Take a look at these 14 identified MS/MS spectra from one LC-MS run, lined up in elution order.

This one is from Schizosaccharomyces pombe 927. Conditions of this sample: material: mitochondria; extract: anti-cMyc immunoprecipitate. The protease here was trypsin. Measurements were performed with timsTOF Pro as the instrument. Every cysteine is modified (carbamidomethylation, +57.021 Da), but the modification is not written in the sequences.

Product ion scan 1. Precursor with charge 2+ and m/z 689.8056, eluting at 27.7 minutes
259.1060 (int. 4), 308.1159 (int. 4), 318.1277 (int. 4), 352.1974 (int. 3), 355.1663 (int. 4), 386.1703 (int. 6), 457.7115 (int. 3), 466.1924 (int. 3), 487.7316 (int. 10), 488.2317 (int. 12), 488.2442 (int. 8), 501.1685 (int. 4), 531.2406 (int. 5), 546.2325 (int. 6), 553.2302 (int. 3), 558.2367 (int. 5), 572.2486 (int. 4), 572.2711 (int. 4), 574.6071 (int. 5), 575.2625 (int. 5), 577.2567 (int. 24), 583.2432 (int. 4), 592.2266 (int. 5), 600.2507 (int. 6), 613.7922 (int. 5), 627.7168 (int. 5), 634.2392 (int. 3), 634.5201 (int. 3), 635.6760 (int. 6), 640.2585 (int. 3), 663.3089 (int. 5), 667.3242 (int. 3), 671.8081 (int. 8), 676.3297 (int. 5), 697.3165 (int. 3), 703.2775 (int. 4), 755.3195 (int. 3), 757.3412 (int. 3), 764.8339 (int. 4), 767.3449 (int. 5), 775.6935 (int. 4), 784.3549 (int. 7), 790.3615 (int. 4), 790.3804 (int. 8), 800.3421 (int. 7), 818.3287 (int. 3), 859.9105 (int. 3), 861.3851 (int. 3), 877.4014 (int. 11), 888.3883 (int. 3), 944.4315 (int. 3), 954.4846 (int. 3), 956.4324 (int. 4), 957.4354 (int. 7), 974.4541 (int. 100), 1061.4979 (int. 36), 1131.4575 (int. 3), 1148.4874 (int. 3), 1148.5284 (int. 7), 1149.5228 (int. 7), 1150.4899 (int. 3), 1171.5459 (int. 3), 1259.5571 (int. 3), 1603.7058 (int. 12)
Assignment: ETSSPSNVSGEER, 99%
Assignments: 318.1277 = b3 | 386.1703 = int SPSN | 487.7316 = y9^2 | 488.2317 = y9^2+i | 531.2406 = y10^2 | 577.2567 = y5 | 676.3297 = y6 | 703.2775 = b7 | 784.3549 = b8-H2O | 790.3615 = y7 | 877.4014 = y8 | 956.4324 = y9-H2O | 957.4354 = y9-NH3 | 974.4541 = y9 | 1061.4979 = y10 | 1148.5284 = y11 | 1149.5228 = y11+i

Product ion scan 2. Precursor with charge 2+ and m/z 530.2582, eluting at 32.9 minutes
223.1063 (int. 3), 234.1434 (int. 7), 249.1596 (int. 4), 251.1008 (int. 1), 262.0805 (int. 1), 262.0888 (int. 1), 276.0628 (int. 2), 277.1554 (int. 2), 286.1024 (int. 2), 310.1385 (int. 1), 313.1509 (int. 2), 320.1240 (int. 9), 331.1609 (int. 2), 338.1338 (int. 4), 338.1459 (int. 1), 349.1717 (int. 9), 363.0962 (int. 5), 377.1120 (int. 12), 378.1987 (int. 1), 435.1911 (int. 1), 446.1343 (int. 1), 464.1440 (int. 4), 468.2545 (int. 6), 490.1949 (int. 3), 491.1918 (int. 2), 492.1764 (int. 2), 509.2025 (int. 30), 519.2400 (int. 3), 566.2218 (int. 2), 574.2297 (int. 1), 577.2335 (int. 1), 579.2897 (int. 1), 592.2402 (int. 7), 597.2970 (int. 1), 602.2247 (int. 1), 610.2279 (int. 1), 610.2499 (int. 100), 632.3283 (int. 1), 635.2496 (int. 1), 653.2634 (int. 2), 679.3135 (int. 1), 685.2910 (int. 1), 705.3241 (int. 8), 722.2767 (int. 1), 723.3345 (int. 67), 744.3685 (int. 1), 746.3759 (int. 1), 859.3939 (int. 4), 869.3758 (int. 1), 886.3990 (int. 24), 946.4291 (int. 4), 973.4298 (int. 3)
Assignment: LSDFEPHSK, 90%
Assignments: 234.1434 = y2 | 468.2545 = y4 | 579.2897 = y5-H2O | 597.2970 = y5 | 744.3685 = y6 | 859.3939 = y7 | 946.4291 = y8
Probably mixed in: SSYITCDSK (2+, m/z 530.73): 338.1338 = b3 | 349.1717 = y3 | 509.2025 = y4 | 610.2499 = y5 | 723.3345 = y6 | 886.3990 = y7 | 973.4298 = y8

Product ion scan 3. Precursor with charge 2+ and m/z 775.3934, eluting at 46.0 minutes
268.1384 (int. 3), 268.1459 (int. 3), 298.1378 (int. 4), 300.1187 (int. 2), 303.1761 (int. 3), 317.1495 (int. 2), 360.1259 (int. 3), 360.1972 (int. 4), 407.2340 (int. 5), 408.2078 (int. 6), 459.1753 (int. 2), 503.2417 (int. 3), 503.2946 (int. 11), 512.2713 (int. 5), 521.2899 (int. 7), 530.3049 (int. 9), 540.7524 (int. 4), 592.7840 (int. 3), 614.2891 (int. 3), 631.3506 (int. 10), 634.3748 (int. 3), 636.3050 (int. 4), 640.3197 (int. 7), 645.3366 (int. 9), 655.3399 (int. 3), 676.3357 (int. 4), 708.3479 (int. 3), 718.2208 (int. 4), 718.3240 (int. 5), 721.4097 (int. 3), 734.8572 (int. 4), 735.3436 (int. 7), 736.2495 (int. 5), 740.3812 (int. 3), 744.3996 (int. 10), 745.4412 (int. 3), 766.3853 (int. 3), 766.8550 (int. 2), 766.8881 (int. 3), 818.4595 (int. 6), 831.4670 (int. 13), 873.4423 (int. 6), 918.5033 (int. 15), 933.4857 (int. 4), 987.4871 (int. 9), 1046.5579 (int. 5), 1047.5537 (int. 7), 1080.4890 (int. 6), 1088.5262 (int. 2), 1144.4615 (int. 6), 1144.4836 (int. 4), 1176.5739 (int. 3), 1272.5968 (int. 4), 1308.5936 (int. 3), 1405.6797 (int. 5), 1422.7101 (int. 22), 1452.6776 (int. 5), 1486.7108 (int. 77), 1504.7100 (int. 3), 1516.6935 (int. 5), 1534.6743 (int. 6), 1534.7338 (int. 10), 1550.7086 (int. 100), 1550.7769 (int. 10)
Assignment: VSESTQSSLQSLQR, 90%
Assignments: 298.1378 = b3-H2O | 303.1761 = y2 | 407.2340 = y7-H2O^2 | 503.2946 = y4 | 631.3506 = y5 | 766.3853 = prec-H2O^2 | 766.8881 = prec-NH3^2 | 831.4670 = y7 | 918.5033 = y8 | 1046.5579 = y9 | 1047.5537 = y9+i

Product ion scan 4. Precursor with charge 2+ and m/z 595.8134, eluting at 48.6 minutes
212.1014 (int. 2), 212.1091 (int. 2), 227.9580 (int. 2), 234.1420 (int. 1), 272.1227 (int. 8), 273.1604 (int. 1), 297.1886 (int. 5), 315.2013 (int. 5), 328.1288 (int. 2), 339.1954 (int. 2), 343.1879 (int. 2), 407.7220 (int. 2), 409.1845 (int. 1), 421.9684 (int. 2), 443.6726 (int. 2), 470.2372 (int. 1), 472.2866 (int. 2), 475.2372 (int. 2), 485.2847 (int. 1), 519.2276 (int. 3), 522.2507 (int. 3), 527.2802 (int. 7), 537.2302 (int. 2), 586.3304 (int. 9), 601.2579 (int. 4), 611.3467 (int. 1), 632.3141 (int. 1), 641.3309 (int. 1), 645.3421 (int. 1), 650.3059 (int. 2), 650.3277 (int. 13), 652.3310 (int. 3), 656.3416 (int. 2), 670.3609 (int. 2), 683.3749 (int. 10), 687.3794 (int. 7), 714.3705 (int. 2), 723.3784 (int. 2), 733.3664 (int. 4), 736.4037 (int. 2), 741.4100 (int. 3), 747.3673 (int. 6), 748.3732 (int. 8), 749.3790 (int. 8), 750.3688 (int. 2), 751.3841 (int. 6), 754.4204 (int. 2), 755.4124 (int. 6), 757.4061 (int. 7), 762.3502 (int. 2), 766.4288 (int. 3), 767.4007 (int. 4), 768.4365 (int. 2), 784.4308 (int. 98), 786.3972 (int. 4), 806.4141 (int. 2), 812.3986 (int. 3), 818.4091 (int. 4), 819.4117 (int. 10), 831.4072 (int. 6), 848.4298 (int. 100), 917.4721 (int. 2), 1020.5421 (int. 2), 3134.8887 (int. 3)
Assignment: ATGIPTTNLM[Oxidation]R, 90%
Assignments: 212.1014 = b3-H2O | 485.2847 = y4-CH4SO | 527.2802 = int PTTNL | 586.3304 = y5-CH4SO | 632.3141 = y5-H2O | 650.3277 = y5 | 687.3794 = y6-CH4SO | 733.3664 = y6-H2O | 751.3841 = y6 | 784.4308 = y7-CH4SO | 831.4072 = y7-NH3 | 848.4298 = y7
Probably mixed in: DGVVAPIQM[Oxidation]DK (2+, m/z 594.80): 272.1227 = b3 | 537.2302 = y4 | 747.3673 = y6 | 818.4091 = y7 | 917.4721 = y8

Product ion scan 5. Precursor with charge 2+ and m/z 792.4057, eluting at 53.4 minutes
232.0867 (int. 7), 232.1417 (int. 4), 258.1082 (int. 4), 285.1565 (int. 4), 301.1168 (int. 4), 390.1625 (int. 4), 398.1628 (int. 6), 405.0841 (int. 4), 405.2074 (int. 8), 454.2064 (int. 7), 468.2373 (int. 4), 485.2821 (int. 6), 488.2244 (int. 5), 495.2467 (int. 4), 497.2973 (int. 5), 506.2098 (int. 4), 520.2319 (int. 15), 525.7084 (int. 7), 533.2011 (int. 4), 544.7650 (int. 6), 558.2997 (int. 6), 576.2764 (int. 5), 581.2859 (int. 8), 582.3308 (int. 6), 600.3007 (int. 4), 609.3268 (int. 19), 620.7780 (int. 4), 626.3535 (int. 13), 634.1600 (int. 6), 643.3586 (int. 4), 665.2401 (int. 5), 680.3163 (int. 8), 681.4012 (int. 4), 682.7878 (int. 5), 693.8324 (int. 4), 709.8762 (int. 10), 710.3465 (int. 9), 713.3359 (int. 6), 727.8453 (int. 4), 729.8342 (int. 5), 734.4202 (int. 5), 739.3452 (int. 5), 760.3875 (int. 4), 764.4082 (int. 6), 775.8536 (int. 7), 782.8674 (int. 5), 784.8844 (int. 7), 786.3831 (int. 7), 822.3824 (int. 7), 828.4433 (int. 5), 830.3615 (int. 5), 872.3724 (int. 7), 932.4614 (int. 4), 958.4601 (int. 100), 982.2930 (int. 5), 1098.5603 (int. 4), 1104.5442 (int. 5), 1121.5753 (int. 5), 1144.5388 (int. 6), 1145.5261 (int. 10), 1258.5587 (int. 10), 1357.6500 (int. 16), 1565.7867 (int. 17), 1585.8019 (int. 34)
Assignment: LLVNGEPQNVDETR, 90%
Assignments: 301.1168 = int NGE | 405.2074 = y3 | 520.2319 = y4 | 609.3268 = b6-NH3 | 620.7780 = y11-H2O^2 | 626.3535 = b6 | 958.4601 = y8 | 1144.5388 = y10 | 1258.5587 = y11 | 1357.6500 = y12

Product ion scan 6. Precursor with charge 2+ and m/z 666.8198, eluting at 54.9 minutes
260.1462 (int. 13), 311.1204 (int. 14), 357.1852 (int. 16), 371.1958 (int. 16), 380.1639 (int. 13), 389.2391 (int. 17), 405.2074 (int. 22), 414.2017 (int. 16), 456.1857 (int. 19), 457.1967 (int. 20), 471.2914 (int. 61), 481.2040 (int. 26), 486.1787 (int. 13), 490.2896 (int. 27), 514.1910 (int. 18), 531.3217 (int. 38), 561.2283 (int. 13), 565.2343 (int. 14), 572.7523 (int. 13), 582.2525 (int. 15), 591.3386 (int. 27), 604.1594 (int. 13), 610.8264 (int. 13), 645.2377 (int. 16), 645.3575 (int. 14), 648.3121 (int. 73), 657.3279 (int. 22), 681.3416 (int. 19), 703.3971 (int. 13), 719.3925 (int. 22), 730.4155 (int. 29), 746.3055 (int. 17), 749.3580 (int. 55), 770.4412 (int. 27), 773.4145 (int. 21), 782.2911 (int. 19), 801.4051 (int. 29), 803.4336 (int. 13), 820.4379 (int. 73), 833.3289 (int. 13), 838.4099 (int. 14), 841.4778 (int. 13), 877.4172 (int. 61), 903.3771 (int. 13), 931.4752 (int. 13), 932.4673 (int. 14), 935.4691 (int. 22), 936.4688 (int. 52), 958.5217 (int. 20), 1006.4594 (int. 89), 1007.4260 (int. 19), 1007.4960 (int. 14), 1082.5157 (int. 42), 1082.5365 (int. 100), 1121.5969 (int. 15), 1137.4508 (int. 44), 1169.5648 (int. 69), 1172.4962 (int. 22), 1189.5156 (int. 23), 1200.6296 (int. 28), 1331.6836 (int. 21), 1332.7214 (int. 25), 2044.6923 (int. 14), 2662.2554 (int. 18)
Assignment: YSFDTQTTIEK, 99%
Assignments: 380.1639 = b3-H2O | 389.2391 = y3 | 490.2896 = y4 | 591.3386 = y5 | 719.3925 = y6 | 820.4379 = y7 | 935.4691 = y8 | 1082.5365 = y9 | 1169.5648 = y10

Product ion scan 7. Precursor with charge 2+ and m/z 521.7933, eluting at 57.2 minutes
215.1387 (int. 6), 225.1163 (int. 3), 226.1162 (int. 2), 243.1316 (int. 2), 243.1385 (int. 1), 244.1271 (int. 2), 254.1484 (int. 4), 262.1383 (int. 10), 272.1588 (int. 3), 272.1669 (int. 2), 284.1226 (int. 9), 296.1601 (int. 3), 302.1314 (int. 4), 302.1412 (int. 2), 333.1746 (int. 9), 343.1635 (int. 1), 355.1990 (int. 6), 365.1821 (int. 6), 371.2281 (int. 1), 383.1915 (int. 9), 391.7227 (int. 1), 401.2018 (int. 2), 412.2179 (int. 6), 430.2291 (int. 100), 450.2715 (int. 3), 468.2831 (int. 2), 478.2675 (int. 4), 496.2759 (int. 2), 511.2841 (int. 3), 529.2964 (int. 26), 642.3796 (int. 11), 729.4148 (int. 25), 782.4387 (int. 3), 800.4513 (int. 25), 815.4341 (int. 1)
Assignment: ELASLVPADK, 99%
Assignments: 215.1387 = a2 | 243.1316 = b2 | 244.1271 = y2-H2O | 254.1484 = int LAS-H2O | 262.1383 = y2 | 272.1588 = int LAS | 284.1226 = int PAD | 296.1601 = b3-H2O | 333.1746 = y3 | 371.2281 = int ASLV | 383.1915 = b4-H2O | 391.7227 = y8-H2O^2 | 401.2018 = b4 | 412.2179 = y4-H2O | 430.2291 = y4 | 496.2759 = b5-H2O | 511.2841 = y5-H2O | 529.2964 = y5 | 642.3796 = y6 | 729.4148 = y7 | 782.4387 = y8-H2O | 800.4513 = y8

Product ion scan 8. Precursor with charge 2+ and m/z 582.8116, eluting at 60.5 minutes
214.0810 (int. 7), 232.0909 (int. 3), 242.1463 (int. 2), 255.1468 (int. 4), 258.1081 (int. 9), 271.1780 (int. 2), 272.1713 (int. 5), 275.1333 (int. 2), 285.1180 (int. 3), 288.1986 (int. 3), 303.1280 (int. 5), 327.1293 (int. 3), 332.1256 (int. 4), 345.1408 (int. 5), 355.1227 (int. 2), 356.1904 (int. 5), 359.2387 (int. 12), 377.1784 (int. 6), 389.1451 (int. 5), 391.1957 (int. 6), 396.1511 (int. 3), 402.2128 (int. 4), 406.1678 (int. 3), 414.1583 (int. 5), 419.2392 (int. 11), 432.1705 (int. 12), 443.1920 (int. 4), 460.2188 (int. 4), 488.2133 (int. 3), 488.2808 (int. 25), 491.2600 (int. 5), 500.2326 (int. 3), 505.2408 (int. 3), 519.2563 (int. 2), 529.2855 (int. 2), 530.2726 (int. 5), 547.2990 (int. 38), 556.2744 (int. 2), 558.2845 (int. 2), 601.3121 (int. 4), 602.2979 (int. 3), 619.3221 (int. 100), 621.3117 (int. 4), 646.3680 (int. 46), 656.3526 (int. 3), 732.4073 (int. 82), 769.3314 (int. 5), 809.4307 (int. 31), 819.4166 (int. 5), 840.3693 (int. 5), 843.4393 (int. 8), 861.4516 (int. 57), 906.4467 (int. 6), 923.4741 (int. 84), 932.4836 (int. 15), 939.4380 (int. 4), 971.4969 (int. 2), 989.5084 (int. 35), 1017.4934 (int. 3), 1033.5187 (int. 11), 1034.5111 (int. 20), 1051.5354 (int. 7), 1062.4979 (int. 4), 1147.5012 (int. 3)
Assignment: LQNYVQFPR, 99%
Assignments: 242.1463 = b2 | 255.1468 = y2-NH3 | 272.1713 = y2 | 356.1904 = b3 | 391.1957 = int YVQ | 402.2128 = y3-NH3 | 419.2392 = y3 | 491.2600 = a4 | 505.2408 = int QNYV | 519.2563 = b4 | 529.2855 = y4-H2O | 530.2726 = y4-NH3 | 547.2990 = y4 | 646.3680 = y5 | 809.4307 = y6 | 906.4467 = y7-NH3 | 923.4741 = y7 | 1034.5111 = y8-NH3 | 1051.5354 = y8
Probably mixed in: SSGAEIMEAIR (2+, m/z 582.29): 232.0909 = b3 | 303.1280 = b4 | 359.2387 = y3 | 432.1705 = b5 | 488.2808 = y4 | 619.3221 = y5 | 732.4073 = y6 | 861.4516 = y7 | 932.4836 = y8 | 989.5084 = y9

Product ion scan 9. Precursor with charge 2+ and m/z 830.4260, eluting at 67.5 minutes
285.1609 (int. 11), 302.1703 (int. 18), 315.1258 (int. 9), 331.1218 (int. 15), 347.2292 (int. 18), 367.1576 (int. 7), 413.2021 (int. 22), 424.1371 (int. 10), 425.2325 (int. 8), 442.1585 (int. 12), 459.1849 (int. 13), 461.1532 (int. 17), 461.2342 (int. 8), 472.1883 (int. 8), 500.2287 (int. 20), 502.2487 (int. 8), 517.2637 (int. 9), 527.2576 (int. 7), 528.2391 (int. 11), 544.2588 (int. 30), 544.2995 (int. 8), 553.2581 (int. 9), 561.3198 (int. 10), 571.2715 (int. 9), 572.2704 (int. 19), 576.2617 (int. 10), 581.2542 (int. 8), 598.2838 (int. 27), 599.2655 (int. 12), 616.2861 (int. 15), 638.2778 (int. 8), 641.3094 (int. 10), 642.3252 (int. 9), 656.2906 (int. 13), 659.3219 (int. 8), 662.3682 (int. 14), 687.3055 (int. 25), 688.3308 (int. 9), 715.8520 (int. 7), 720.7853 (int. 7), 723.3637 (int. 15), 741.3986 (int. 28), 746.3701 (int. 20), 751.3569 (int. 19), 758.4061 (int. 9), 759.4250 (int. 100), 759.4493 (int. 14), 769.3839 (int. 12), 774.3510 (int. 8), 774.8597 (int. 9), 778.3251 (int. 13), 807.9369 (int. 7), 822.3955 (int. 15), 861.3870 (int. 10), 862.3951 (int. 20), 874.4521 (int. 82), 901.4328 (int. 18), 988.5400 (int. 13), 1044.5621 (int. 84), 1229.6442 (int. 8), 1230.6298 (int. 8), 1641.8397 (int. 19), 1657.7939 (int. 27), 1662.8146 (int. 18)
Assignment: TISENAGLDPTDVISK, 99%
Assignments: 302.1703 = b3 | 347.2292 = y3 | 413.2021 = b4-H2O | 528.2391 = b5-NH3 | 544.2995 = y5-NH3 | 561.3198 = y5 | 598.2838 = b6-H2O | 599.2655 = b6-NH3 | 616.2861 = b6 | 656.2906 = b7-NH3 | 662.3682 = y6 | 723.3637 = y14^2 | 759.4250 = y7 | 769.3839 = b8-NH3 | 874.4521 = y8 | 901.4328 = b9 | 1044.5621 = y10 | 1229.6442 = y12

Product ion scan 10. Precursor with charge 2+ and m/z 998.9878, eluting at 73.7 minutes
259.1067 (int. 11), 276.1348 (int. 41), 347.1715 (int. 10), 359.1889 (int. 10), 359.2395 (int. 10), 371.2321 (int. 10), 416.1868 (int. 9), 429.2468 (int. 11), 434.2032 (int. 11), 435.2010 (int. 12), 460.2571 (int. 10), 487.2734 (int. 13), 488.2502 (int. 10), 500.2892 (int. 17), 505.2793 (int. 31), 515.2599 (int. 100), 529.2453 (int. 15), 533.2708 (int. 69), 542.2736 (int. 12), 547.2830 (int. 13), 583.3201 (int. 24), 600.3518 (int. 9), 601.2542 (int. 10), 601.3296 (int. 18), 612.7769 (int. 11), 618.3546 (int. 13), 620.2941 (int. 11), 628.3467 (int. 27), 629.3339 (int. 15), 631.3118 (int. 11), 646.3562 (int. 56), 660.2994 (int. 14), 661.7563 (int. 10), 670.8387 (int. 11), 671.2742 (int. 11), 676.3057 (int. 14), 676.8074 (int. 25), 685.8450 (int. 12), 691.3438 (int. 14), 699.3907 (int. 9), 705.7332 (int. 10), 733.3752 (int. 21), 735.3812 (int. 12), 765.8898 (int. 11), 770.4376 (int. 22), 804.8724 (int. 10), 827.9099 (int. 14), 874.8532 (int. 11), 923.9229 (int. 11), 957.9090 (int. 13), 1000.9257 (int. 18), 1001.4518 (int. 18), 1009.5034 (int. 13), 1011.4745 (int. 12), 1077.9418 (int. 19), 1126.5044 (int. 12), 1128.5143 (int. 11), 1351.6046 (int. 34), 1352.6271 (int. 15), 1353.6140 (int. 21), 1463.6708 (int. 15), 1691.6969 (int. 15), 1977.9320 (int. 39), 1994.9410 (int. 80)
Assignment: FQASVLPEDYNLDEQTK, 90%
Assignments: 259.1067 = b2-NH3 | 276.1348 = b2 | 347.1715 = b3 | 359.1889 = y3-NH3 | 371.2321 = int ASVL | 434.2032 = b4 | 505.2793 = a5 | 515.2599 = b5-H2O | 533.2708 = b5 | 620.2941 = y5 | 628.3467 = b6-H2O | 629.3339 = b6-NH3 | 646.3562 = b6 | 676.3057 = y11^2 | 733.3752 = y6 | 1351.6046 = y11

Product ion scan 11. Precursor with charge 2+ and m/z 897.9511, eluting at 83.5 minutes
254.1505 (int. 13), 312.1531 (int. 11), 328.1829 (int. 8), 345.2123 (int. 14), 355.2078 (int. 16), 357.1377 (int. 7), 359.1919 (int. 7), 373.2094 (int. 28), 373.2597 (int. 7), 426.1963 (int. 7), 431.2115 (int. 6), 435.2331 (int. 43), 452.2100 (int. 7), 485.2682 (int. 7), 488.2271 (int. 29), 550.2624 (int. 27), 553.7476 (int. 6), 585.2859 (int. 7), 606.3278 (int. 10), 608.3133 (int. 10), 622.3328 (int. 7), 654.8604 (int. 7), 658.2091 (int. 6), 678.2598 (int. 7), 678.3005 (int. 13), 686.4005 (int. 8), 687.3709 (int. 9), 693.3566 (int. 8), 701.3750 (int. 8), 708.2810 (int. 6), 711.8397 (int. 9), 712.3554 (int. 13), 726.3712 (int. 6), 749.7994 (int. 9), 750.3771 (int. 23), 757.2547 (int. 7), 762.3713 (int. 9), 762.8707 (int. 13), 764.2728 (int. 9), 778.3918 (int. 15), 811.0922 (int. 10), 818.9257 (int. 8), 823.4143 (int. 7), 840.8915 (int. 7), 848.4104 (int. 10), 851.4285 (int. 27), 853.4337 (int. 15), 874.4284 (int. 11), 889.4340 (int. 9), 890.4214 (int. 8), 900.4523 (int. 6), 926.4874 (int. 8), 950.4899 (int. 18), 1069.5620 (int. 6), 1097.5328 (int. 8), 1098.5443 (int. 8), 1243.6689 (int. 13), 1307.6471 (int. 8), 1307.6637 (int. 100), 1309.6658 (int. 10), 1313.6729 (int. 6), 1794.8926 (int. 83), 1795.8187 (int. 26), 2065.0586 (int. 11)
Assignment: GTLTDPIM[Oxidation]VTSLDPYR, 99%
Assignments: 254.1505 = b3-H2O | 345.2123 = a4 | 373.2094 = b4 | 431.2115 = int TLTD | 435.2331 = y3 | 488.2271 = b5 | 550.2624 = y4 | 585.2859 = b6 | 711.8397 = y12^2 | 750.3771 = y6 | 762.3713 = y13^2 | 762.8707 = y13^2+i | 818.9257 = y14^2 | 851.4285 = y7 | 889.4340 = prec-NH3^2 | 950.4899 = y8 | 1097.5328 = y9 | 1098.5443 = y9+i | 1243.6689 = y11-CH4SO | 1307.6637 = y11 | 1794.8926 = prec

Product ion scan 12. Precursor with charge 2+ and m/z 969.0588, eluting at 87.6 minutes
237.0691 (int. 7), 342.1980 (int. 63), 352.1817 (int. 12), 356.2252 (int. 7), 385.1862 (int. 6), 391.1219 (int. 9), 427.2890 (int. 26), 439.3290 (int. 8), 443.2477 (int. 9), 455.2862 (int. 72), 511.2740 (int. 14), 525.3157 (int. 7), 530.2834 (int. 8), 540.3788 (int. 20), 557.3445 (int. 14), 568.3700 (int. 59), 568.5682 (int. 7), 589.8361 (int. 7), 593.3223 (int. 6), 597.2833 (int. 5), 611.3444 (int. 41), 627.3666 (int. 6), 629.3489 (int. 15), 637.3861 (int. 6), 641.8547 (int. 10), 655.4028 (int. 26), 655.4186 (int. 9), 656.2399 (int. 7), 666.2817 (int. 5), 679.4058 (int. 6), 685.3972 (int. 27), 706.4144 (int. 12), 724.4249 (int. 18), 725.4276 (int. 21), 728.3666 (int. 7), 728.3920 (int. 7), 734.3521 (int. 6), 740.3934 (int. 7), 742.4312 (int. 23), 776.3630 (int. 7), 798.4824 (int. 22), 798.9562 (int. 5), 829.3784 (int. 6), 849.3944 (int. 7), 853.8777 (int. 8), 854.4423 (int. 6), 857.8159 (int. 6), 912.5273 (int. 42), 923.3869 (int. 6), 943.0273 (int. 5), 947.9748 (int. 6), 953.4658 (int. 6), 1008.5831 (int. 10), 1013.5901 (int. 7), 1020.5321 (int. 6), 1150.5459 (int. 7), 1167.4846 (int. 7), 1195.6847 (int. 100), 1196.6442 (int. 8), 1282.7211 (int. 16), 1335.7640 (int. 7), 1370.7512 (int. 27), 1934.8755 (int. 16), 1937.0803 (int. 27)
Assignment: LVELLSSPSVNIQTPALR, 99%
Assignments: 342.1980 = b3 | 427.2890 = a4 | 443.2477 = int ELLS | 455.2862 = b4 | 540.3788 = a5 | 557.3445 = y5 | 568.3700 = b5 | 589.8361 = y11-NH3^2 | 637.3861 = b6-H2O | 641.8547 = y12^2 | 655.4028 = b6 | 685.3972 = y6 | 724.4249 = b7-H2O | 742.4312 = b7 | 798.4824 = y7 | 912.5273 = y8 | 1195.6847 = y11 | 1282.7211 = y12

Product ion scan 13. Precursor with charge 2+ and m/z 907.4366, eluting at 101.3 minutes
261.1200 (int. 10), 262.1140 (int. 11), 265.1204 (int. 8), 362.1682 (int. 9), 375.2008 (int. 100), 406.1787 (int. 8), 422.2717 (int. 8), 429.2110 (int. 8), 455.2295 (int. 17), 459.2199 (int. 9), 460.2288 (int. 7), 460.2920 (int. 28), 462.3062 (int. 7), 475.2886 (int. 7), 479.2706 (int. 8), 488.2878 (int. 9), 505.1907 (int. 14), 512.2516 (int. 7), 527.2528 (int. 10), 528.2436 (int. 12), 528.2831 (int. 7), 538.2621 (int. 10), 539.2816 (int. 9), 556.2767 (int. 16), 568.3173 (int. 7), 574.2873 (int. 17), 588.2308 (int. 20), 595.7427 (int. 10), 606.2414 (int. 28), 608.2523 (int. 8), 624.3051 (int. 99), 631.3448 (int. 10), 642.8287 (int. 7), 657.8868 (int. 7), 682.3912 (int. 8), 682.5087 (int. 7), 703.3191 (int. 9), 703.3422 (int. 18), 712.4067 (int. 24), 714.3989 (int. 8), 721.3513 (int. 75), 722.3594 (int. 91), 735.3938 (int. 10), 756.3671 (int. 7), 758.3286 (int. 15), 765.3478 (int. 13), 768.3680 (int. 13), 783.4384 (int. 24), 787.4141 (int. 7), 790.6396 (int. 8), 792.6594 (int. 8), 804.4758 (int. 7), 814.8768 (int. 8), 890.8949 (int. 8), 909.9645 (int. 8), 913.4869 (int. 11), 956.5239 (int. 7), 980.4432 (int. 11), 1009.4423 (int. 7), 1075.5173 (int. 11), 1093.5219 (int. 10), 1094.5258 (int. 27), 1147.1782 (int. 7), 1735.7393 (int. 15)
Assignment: IFNIPEDYTPPPYTF, 90%
Assignments: 375.2008 = b3 | 455.2295 = int PPPY | 460.2920 = a4 | 488.2878 = b4 | 505.1907 = int PEDY | 527.2528 = y4 | 556.2767 = int PPPYT | 568.3173 = b5-NH3 | 606.2414 = int PEDYT | 624.3051 = y5 | 703.3422 = y6-H2O | 721.3513 = y6 | 1075.5173 = b9-H2O | 1093.5219 = b9

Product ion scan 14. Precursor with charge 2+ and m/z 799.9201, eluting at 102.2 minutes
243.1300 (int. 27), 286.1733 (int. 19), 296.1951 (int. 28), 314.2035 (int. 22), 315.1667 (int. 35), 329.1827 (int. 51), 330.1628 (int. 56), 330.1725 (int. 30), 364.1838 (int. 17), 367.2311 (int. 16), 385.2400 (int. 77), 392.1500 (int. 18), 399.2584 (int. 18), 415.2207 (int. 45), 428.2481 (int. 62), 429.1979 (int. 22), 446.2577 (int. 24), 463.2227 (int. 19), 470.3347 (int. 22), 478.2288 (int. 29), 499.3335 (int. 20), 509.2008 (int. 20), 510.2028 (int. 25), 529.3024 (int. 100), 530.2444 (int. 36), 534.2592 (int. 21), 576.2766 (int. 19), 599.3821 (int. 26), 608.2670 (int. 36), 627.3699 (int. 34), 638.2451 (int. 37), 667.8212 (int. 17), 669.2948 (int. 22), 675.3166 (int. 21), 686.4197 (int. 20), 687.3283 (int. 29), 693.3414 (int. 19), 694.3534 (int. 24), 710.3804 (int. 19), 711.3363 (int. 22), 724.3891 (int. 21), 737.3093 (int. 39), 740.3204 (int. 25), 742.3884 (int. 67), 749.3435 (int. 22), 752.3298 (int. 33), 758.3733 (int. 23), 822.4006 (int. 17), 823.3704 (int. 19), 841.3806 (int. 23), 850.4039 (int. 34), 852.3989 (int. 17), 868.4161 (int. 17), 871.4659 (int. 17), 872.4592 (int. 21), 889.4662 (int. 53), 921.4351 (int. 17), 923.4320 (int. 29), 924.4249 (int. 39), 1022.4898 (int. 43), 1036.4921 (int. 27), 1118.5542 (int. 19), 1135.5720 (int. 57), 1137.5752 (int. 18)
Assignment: VLTALEDFYTVNTL, 90%
Assignments: 286.1733 = int LTA | 296.1951 = b3-H2O | 314.2035 = b3 | 315.1667 = int TVN | 329.1827 = y3-H2O | 330.1628 = y3-NH3 | 364.1838 = int YTV | 367.2311 = b4-H2O | 385.2400 = b4 | 399.2584 = int LTAL | 428.2481 = y4-H2O | 429.1979 = int ALED | 446.2577 = y4 | 478.2288 = int YTVN | 529.3024 = y5-H2O | 627.3699 = b6 | 693.3414 = y6-NH3 | 710.3804 = y6 | 724.3891 = b7-H2O | 742.3884 = b7 | 871.4659 = b8-H2O | 889.4662 = b8 | 1135.5720 = b10-H2O